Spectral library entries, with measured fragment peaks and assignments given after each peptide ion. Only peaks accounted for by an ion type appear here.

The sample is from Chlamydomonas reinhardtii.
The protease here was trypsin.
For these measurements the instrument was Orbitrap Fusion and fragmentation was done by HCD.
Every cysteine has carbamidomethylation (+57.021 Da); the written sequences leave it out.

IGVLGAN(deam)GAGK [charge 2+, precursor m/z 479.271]
171.113 -> I=65 (b2)
270.181 -> I=30 (b3)
332.193 -> I=22 (y4)
447.219 -> I=28 (y5)
518.256 -> I=14 (y6)
575.278 -> I=100 (y7)
688.362 -> I=55 (y8)
787.431 -> I=10 (y9)
844.455 -> I=41 (y10)
Confidence: 99%